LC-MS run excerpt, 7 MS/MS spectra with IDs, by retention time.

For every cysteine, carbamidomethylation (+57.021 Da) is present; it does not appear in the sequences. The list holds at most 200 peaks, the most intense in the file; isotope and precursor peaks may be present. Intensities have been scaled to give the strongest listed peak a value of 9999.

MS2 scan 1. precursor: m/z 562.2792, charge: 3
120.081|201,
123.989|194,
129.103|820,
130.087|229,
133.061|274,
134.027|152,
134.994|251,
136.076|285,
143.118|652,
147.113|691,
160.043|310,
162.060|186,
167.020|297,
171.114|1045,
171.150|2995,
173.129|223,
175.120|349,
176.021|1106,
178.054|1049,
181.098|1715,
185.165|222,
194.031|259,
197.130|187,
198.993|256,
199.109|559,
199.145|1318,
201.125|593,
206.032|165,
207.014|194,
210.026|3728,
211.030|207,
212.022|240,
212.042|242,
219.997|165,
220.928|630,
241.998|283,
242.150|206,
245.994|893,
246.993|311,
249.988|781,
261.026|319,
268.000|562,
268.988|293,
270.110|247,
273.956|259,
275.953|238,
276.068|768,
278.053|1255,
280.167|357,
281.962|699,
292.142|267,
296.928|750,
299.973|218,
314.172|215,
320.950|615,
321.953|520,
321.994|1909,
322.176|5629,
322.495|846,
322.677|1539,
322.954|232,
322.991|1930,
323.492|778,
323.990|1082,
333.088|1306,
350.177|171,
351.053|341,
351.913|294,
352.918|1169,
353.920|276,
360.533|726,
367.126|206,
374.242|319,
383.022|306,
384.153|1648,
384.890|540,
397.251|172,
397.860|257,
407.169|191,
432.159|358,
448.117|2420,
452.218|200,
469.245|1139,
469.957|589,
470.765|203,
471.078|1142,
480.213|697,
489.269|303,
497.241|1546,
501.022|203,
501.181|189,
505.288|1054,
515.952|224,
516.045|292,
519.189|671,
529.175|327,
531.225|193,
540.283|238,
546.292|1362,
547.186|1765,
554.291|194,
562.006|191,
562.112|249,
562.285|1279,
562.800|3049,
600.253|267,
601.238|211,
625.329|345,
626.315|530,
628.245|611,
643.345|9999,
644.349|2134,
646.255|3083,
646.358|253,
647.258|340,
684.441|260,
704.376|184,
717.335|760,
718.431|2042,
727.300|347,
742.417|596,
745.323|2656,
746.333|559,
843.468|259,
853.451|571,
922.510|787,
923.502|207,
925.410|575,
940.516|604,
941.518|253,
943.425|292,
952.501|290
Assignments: y1 147.113, y3 374.242, y4 489.269, y5 546.292, y6 643.345, y6^2 322.176, y7 742.417, y8 843.468, y9 940.516, y9^2 470.765, b2 199.145, b3 314.172, b5 531.225, b6 646.255, b7 745.323, b9 943.425, y1-18 129.103, y1-17 130.087, y6-17 626.315, y9-18 922.510, b6-18 628.245, b9-18 925.410, a2 171.150, precursor^3 562.285, internal PGN(deam) 270.110, internal DCG 333.088, internal PGN(deam)N 384.153, internal VDCG 432.159, internal DCGD 448.117, internal PGN(deam)NI 497.241, y6^2 M+1 322.677, y6 M+1 644.349, b6 M+1 647.258, b7 M+1 746.333, y9 M+1 941.518
Match: VVDCGDVPTVPGN(deam)NIK [90%]; VVDCGDVPTVPGNN(deam)IK [5%]
The site of the modification is ambiguous.

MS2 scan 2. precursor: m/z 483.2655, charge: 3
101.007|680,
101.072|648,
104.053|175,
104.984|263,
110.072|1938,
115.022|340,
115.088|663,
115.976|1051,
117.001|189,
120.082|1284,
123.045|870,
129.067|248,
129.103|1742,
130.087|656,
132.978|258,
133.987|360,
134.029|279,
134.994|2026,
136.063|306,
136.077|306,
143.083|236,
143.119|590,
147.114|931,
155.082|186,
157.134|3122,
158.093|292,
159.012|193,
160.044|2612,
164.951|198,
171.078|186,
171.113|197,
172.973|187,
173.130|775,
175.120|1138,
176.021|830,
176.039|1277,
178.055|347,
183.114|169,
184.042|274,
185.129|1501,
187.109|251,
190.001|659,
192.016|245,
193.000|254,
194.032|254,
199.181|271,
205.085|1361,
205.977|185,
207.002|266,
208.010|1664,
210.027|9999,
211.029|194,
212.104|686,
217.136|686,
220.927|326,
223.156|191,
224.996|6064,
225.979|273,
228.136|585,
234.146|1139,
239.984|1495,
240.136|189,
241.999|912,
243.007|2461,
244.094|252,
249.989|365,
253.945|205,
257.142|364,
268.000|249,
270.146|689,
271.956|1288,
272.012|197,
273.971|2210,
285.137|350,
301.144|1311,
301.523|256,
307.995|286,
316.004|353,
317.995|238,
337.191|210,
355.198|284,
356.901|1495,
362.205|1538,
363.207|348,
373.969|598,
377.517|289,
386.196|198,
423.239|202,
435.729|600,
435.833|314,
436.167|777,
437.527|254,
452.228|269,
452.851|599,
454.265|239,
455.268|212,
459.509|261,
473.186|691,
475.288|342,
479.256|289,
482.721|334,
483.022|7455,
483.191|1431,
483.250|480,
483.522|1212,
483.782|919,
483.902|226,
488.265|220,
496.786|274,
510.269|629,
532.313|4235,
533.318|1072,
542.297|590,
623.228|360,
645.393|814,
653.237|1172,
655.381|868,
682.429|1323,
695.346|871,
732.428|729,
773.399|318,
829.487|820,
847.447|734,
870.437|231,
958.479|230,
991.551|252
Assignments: y1 147.114, y2 234.146, y4 362.205, y5 475.288, y6 532.313, y7 645.393, y8 732.428, y9 847.447, y10^2 488.265, b2 185.129, y1-18 129.103, y1-17 130.087, y10-17 958.479, y10-18^2 479.256, b4-18 355.198, b5-18 454.265, a2 157.134, immonium Q 101.072, y4 M+1 363.207, y6 M+1 533.318
Match: ALSTVQDSLGLGASK selected as M+1 [99%]

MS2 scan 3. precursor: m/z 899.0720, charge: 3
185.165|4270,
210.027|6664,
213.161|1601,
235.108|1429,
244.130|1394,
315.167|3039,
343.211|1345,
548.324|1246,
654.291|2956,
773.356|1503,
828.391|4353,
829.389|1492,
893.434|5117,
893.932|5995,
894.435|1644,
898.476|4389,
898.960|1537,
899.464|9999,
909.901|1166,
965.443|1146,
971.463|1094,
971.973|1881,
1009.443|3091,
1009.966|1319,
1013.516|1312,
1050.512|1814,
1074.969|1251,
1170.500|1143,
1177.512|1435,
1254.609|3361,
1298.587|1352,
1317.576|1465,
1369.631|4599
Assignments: y6 654.291, y11 1170.500, y12 1317.576, y14^2 773.356, y17^2 909.901, y19^2 1009.443, y20^2 1074.969, b2 213.161, a2 185.165
Match: VIEGFMAQTGDVEFGDTKDGYSGDR selected as M+1 [90%]

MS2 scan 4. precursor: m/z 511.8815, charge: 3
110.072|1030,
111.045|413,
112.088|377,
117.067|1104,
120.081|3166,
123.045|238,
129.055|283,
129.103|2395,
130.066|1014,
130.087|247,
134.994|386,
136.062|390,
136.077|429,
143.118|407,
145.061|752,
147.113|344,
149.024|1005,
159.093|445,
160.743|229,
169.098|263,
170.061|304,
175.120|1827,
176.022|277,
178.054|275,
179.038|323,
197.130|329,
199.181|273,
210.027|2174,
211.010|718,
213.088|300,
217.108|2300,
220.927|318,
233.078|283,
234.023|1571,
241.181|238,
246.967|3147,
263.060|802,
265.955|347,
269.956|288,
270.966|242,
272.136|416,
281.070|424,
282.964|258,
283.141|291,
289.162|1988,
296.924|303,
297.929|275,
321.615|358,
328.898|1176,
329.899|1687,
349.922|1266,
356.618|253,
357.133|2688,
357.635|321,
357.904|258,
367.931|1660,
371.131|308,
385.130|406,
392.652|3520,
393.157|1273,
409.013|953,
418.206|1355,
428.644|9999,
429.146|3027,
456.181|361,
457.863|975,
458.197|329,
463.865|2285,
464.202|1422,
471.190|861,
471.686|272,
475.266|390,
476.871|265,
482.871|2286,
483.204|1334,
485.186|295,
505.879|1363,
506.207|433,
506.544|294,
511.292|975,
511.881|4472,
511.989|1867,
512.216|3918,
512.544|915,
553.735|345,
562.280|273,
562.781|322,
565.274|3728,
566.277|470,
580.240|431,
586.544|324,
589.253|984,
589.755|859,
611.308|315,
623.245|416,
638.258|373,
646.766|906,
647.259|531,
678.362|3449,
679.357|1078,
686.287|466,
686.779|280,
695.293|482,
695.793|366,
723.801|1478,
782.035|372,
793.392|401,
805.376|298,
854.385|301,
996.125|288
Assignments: y1 175.120, y2 289.162, y3 418.206, y4 565.274, y4^2 283.141, y5 678.362, y9^2 553.735, y10^2 589.253, y11^2 646.766, y12^2 695.293, y12^3 463.865, y13^2 723.801, y13^3 482.871, b2 145.061, y2-17 272.136, y11-17^2 638.258, y12-18^2 686.287, y12-17^2 686.779, a2 117.067, precursor-18^3 505.879, precursor-17^3 506.207, precursor^3 511.881, immonium R-17 112.088, immonium F 120.081, y12^3 M+1 464.202, y13^3 M+1 483.204, precursor-17^3 M+1 506.544, precursor^3 M+1 512.216, y4 M+1 566.277, y10^2 M+1 589.755, y12^2 M+1 695.793
Match: SGPDAGFADLFENR plus a calcium ion in place of two protons (+37.947 Da), site not determined [90%]

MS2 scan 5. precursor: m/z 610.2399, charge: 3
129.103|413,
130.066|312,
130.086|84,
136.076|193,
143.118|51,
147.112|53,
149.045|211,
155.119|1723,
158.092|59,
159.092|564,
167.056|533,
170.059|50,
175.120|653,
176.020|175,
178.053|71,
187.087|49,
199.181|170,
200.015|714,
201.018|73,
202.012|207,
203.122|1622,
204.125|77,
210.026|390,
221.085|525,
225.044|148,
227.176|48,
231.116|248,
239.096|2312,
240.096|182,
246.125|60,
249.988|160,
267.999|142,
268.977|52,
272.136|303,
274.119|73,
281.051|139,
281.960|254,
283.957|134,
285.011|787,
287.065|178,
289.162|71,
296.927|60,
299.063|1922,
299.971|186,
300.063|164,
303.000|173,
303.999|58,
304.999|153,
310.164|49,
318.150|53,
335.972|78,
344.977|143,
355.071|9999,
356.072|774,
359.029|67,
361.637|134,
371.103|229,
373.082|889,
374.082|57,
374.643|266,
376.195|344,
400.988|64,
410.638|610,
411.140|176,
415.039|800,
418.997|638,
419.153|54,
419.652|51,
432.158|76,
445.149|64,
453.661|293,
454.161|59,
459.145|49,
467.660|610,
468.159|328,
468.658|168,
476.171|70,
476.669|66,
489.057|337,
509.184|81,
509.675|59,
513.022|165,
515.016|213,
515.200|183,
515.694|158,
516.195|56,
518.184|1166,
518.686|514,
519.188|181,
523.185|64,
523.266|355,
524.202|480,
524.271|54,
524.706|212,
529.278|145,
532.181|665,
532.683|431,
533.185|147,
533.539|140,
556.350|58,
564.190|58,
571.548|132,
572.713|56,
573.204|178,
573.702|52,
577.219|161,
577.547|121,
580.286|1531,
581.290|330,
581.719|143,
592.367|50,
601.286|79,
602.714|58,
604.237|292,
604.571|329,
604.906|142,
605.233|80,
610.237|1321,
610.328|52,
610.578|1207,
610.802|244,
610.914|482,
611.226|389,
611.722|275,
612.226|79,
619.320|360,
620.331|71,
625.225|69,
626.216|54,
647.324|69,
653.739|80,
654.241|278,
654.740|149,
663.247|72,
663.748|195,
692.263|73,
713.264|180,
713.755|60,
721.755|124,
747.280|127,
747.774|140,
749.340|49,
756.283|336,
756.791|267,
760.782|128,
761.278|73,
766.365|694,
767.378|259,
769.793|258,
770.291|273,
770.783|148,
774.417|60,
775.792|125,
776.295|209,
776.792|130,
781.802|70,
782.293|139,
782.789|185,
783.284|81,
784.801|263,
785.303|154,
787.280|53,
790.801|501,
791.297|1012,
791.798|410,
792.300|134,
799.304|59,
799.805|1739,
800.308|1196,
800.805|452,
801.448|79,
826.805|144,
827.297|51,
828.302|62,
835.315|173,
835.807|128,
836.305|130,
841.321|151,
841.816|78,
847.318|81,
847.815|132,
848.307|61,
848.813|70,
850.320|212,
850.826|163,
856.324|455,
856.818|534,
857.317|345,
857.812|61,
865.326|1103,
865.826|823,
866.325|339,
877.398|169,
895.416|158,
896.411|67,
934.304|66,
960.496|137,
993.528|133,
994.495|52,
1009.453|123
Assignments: y1 175.120, y2 289.162, y3 376.195, y4 523.266, y5 580.286, y6 766.365, y7 895.416, y8 1009.453, y9^2 581.719, y10^2 663.247, y11^2 756.283, y12^2 799.805, y12^3 533.539, y13^2 865.326, y13^3 577.219, b2 231.116, b3 318.150, b7 934.304, y1-17 158.092, y2-17 272.136, y6-17 749.340, y7-18 877.398, y9-18^2 572.713, y9-17^2 573.204, y10-18^2 654.241, y11-18^2 747.280, y11-17^2 747.774, y12-18^2 790.801, y12-17^2 791.297, y13-18^2 856.324, y13-17^2 856.818, a2 203.122, precursor-18^3 604.237, immonium Y 136.076, immonium W 159.092, a2 M+1 204.125, y4 M+1 524.271, y9-17^2 M+1 573.702, y5 M+1 581.290, precursor-18^3 M+1 604.571, precursor-18^3 M+2 604.906, y10-18^2 M+1 654.740, y11^2 M+1 756.791, y12-17^2 M+1 791.798, y12-17^2 M+2 792.300, y12^2 M+1 800.308, y12^2 M+2 800.805, y13-17^2 M+1 857.317, y13-17^2 M+2 857.812, y13^2 M+1 865.826, y13^2 M+2 866.325
Match: VMSWYDNEWGFSNR with a calcium ion in place of two protons (+37.947 Da) (unlocalised) [90%]

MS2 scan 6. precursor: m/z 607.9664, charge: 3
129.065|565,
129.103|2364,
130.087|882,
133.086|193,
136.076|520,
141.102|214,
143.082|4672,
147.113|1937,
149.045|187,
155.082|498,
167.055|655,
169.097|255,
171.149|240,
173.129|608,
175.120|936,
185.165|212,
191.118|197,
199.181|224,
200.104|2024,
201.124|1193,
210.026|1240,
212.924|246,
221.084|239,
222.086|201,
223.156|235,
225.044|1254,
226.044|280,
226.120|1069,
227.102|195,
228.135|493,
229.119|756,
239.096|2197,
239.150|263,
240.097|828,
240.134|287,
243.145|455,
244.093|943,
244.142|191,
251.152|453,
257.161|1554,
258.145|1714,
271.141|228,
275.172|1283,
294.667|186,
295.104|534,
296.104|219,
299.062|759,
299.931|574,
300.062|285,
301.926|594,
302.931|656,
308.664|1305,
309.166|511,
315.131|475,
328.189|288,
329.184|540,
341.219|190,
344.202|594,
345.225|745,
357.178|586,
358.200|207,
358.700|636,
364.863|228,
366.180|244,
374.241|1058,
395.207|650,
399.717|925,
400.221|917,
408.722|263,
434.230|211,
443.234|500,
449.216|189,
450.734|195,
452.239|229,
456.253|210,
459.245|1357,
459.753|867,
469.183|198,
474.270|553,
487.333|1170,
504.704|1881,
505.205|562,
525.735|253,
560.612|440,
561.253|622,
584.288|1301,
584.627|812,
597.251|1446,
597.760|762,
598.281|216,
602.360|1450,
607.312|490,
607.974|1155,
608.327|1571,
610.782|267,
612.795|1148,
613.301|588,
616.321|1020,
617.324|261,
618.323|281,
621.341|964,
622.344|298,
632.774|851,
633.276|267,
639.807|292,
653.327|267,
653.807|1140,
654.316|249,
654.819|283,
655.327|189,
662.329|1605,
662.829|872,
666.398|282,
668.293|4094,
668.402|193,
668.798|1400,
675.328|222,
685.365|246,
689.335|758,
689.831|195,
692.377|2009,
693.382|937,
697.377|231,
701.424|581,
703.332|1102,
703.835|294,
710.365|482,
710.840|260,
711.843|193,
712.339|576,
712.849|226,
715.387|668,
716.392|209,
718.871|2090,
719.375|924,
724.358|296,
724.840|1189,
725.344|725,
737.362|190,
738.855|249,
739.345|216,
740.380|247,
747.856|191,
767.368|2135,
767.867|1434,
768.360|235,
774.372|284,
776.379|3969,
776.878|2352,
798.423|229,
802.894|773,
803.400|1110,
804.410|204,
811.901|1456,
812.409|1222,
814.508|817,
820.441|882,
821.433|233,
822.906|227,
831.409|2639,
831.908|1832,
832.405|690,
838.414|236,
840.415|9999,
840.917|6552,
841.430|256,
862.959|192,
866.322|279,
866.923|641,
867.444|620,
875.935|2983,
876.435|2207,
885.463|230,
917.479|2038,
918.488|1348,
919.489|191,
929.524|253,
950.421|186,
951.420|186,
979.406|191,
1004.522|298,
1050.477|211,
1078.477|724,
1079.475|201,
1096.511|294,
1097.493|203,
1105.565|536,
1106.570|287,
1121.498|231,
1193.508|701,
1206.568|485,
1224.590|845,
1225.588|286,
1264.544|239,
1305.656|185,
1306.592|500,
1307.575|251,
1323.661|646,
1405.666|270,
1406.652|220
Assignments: y1 147.113, y2 275.172, y3 374.241, y5 602.360, y6 701.424, y7 814.508, y8 929.524, y9 1096.511, y10^2 584.288, y11 1224.590, y11^2 612.795, y12 1323.661, y12^2 662.329, y13^2 718.871, y14^2 776.379, y15^2 811.901, y16^2 840.415, y16^3 560.612, y17^2 875.935, b2 143.082, b3 200.104, b4 271.141, y1-18 129.103, y1-17 130.087, y2-18 257.161, y2-17 258.145, y11-18 1206.568, y12-18 1305.656, y12-18^2 653.327, y13-17^2 710.365, y15-18^2 802.894, y15-17^2 803.400, y16-18^2 831.409, y17-18^2 866.923, a4 243.145, precursor^3 607.974, internal AG 129.065, internal DI-28 201.124, internal VQ 228.135, internal DI 229.119, internal GAD 244.093, internal AGAD 315.131, internal DIV 328.189, internal IVQ 341.219, internal GADI 357.178, y11^2 M+1 613.301, y12^2 M+1 662.829, y13^2 M+1 719.375, y14^2 M+1 776.878, y15^2 M+1 812.409, y16-18^2 M+1 831.908, y16-18^2 M+2 832.405, y16^2 M+1 840.917, y17^2 M+1 876.435, y11 M+1 1225.588
Match: AAGADIVGAEDLVDIVQK with a calcium ion in place of two protons (+37.947 Da); the site is not settled [90%]

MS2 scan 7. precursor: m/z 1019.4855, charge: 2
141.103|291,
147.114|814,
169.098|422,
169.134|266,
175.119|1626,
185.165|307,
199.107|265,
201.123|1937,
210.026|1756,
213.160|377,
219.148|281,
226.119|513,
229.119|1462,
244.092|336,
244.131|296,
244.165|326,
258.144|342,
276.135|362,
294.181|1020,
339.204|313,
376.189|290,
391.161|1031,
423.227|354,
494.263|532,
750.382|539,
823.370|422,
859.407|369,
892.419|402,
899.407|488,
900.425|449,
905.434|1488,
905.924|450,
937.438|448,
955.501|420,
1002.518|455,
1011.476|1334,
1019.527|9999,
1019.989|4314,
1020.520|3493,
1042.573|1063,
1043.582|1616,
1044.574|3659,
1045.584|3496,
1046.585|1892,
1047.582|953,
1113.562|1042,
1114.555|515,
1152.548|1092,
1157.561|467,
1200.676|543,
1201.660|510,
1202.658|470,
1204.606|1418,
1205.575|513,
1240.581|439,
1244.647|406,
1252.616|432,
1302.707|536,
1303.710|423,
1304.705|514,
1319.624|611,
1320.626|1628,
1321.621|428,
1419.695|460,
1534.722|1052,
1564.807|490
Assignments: y1 147.114, y2 294.181, y3 423.227, y4 494.263, y10 1319.624, b2 229.119, b3 376.189, a2 201.123, y10 M+1 1320.626, y10 M+2 1321.621
Match: DIFQDVYEKEFEAEFK selected as M+1 [90%]

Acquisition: The protease used was trypsin. Which instrument? Q Exactive.